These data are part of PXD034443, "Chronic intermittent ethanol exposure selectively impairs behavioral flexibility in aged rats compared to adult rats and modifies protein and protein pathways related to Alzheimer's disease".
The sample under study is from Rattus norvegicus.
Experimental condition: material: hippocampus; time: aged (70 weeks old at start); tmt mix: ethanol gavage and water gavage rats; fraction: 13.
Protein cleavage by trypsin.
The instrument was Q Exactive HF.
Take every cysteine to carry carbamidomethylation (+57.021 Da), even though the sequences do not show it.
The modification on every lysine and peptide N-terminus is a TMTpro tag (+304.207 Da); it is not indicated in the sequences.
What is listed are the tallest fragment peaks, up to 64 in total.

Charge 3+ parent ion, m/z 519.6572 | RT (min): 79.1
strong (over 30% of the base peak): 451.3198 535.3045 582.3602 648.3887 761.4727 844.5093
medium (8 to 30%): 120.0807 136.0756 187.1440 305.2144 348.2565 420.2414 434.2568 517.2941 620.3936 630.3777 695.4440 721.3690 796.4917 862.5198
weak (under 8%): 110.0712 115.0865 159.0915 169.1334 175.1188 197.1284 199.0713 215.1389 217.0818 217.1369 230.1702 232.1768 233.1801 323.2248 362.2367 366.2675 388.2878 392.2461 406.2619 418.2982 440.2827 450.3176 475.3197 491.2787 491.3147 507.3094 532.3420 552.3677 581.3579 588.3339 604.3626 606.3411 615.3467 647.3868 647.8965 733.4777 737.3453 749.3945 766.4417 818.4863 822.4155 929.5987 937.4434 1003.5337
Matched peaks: {"y1 +K": 451.3198, "y2 +M": 582.3602, "y3 +I": 695.4440, "y4 +T": 796.4917, "b1 +E": 434.2568, "b2 +T": 535.3045, "b3 +L": 648.3887, "b4 +I": 761.4727, "b5 +T": 862.5198, "b2-18": 517.2941, "b3-18": 630.3777, "b5-18": 844.5093, "a1": 406.2619, "a2": 507.3094, "a3": 620.3936, "a4": 733.4777, "int TL-28": 187.1440, "int TL-18": 197.1284, "int TL": 215.1389, "tag ion": 305.2144}
Putative IDs: {"ETLITIMK": "99%"}
PTMs: only the fixed ones
Formula: C58[13C]14H127N11[15N]4O19S
Theoretical neutral mass: 1555.9504 Da
Share of listed intensity explained: 71%
Protein match: Secretogranin-3 (Scg3, P47868)
Position in protein: 300-307
Neutral mass: 1555.950 Da